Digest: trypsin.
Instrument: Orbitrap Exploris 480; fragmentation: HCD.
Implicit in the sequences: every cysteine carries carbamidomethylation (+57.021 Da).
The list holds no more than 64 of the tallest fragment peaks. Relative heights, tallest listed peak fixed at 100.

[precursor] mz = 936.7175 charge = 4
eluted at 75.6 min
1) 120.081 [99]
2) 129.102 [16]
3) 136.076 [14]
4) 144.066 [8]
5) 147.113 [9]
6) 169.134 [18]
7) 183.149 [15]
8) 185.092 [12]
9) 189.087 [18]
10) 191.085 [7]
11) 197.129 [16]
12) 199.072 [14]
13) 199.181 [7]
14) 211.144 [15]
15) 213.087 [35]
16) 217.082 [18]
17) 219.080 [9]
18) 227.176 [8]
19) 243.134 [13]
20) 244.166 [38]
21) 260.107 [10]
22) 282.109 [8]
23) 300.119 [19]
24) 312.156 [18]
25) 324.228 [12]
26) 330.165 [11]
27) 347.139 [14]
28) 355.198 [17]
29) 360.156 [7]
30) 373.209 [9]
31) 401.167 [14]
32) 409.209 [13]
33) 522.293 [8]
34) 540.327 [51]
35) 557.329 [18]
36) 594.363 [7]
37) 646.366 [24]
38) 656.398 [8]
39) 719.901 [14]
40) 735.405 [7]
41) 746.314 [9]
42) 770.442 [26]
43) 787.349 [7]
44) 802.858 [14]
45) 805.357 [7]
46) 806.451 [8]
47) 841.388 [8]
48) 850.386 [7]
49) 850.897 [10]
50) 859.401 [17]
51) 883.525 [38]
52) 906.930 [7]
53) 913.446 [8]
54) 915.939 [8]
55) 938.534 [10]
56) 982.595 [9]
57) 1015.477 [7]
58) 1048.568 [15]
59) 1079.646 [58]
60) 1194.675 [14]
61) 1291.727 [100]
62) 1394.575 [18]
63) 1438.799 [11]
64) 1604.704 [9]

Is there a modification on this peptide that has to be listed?
Nope.

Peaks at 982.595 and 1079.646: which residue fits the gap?
They sit 97.051 apart, and that matches proline (P) (residue mass 97.053).

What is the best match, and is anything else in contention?
* DTTTGDTLCDDKAPIILESMQFPDPVINVAIEPK | 0.99

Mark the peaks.
120.081 → Imm-F
129.102 → y1-H2O
147.113 → y1
169.134 → PV-CO internal
183.149 → PI-CO internal
185.092 → PD-CO internal
189.087 → a2
191.085 → SM-CO internal
197.129 → PV internal
199.072 → b2-H2O
199.181 → II-CO internal
211.144 → PI internal
213.087 → PD internal
217.082 → b2
219.080 → SM internal
227.176 → II internal
243.134 → LE internal
244.166 → y2
260.107 → MQ internal
300.119 → b3-H2O
312.156 → DPV internal
324.228 → PII internal
330.165 → DTL internal
347.139 → SMQ internal
355.198 → y3-H2O
360.156 → FPD internal
373.209 → y3
401.167 → b4-H2O
409.209 → PDPV internal
522.293 → PDPVI internal
540.327 → y10++
557.329 → y5
594.363 → PVINVA internal
646.366 → y12++
656.398 → y6
719.901 → y13++
746.314 → b14++
770.442 → y7
787.349 → b8-H2O
802.858 → b15++
805.357 → b8
859.401 → b16++
883.525 → y8
906.930 → b17-H2O++
915.939 → b17++
982.595 → y9
1079.646 → y10
1194.675 → y11
1291.727 → y12
1394.575 → b13
1438.799 → y13
1604.704 → b15